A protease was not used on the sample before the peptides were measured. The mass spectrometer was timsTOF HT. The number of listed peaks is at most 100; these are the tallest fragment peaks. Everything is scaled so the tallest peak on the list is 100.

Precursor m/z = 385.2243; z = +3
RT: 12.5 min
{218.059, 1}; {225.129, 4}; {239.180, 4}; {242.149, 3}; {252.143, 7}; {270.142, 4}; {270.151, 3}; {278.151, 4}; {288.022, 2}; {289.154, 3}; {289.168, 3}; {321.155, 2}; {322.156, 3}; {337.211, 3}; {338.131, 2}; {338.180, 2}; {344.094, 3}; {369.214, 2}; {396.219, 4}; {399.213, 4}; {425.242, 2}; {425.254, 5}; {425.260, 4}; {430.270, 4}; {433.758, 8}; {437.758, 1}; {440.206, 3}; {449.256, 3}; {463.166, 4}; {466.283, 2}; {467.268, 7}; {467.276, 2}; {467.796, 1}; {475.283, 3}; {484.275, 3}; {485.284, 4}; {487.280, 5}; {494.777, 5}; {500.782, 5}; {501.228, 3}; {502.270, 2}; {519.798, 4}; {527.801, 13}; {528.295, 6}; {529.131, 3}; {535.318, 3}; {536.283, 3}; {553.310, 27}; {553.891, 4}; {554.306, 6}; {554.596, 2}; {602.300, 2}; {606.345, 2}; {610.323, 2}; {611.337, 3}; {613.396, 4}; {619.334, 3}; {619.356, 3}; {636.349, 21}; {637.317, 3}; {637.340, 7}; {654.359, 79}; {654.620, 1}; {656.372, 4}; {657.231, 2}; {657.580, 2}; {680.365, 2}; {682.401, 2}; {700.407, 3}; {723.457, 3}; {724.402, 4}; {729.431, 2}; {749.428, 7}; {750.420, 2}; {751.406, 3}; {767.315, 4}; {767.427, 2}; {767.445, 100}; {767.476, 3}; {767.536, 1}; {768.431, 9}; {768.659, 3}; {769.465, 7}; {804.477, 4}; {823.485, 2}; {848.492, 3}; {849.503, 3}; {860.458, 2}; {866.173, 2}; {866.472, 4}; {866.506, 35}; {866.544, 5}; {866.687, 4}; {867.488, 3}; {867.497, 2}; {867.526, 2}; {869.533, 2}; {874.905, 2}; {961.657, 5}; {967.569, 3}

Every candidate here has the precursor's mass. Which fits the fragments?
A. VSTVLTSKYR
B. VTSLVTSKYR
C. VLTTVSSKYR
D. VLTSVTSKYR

The answer is A.

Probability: 0.99
Fragment matches: 767.45 [y6], 654.36 [y5], 866.51 [y7], 553.31 [y4], 636.35 [y5-18], 527.80 [y9^2], 433.76 [y7^2], 637.34 [y5-17], 749.43 [y6-18], 430.27 [int(LTSK)], 225.13 [y3-17^2], 270.14 [b3-18], 449.26 [y3-17], 848.49 [y7-18], 475.28 [y8-18^2], 536.28 [y4-17], 484.28 [y8^2], 967.57 [y8], 750.42 [y6-17], 466.28 [y3], 369.21 [b4-18], 321.16 [y2-17], 338.18 [y2], 425.24 [y7-17^2]